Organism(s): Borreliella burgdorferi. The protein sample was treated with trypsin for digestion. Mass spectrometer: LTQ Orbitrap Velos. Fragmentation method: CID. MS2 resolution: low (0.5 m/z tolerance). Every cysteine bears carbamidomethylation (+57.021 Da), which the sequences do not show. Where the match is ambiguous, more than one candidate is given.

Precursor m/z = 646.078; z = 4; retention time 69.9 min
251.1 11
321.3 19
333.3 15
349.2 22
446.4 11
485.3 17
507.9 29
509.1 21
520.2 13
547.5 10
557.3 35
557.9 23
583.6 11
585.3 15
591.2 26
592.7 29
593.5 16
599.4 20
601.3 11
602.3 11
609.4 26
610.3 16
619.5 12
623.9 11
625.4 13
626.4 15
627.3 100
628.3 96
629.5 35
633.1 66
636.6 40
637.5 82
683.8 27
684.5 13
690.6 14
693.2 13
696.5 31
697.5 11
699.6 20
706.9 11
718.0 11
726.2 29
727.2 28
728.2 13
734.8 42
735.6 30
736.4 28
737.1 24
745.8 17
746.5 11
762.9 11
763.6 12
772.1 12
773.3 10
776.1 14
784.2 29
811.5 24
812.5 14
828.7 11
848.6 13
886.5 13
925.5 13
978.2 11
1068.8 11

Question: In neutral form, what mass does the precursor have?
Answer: 2580.283 Da, from (m/z − 1.00728) × 4.

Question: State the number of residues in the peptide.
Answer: It has 24 residues.

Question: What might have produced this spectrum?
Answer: ITTKEEIAQVASISANNDSYIGEK - 99%

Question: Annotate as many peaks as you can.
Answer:
333.3 y3
446.4 y4
507.9 b9^2
557.3 b10^2
609.4 y5
627.3 b12-18^2
636.6 b12^2
693.2 b13^2
696.5 y6
697.5 y6+i
699.6 y13^2
734.8 y14^2
772.1 b15^2
811.5 y7
812.5 y7+i
848.6 y16^2
886.5 b8 or b17^2
925.5 y8
1068.8 b20^2

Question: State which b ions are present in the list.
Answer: b9, b10, b12, b13, b15 and b20.

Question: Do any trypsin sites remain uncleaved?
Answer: Count: 1. Location: after K4.